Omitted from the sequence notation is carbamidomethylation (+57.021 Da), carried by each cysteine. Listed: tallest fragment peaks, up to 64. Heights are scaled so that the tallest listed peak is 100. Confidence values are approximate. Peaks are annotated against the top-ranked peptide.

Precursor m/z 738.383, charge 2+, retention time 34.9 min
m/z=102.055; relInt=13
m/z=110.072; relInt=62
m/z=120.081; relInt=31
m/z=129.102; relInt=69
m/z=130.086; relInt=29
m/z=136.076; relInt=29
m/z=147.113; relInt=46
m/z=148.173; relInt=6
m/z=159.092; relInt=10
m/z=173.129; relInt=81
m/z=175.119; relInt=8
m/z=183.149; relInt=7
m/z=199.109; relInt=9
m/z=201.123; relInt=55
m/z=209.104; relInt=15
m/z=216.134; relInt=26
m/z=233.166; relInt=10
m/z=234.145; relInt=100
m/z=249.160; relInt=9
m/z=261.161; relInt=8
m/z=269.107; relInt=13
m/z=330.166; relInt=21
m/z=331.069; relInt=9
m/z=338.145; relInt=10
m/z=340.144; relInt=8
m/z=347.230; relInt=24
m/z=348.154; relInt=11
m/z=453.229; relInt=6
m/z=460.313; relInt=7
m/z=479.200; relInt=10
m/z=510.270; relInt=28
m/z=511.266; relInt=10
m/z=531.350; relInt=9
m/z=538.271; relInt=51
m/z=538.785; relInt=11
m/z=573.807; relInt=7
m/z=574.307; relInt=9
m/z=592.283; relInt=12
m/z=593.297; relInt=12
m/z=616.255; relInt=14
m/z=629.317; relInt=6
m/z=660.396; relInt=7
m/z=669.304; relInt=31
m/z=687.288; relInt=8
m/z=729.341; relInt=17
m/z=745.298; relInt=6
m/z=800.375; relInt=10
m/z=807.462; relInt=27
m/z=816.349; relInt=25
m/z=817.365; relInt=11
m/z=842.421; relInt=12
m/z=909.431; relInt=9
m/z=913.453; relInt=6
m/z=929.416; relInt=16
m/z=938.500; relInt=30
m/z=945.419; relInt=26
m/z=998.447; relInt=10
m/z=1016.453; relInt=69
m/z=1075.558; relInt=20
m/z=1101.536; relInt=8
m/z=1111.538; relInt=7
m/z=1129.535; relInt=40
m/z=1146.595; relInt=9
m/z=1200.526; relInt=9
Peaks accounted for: 147.113: y1 +K | 234.145: y2 +S | 347.230: y3 +I | 460.313: y4 +L | 531.350: y5 +A | 660.396: y6 +E | 807.462: y7 +F | 938.500: y8 +M | 1075.558: y9 +H | 1146.595: y10 +A | 573.807: y10++ | 201.123: b2 +SL | 330.166: b3 +E | 669.304: b6 +AHM | 945.419: b8 +FE | 1016.453: b9 +A | 1129.535: b10 +L | 129.102: y1-H2O | 130.086: y1-NH3 | 216.134: y2-H2O | 629.317: y11-H2O++ | 998.447: b9-H2O | 173.129: a2 | 1101.536: a10 | 209.104: int. AH | 269.107: int. HM | 338.145: int. EAH | 340.144: int. AHM | 348.154: int. FEA | 102.055: imm E | 110.072: imm H | 120.081: imm F | 574.307: y10++ isotope
Leading candidate: SLEAHMFEALISK (prob. 0.99)
Elemental formula: C66H106N16O20S | Theoretical neutral mass: 1474.7490 Da | Intensity explained: 70% | Measured neutral mass: 1474.751 Da | Residues whose order the peaks leave open: S1-L2

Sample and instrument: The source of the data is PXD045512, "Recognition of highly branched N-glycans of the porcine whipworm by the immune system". Biological source: Trichuris suis. Enzymatic digestion was performed using trypsin. Instrument = Q Exactive.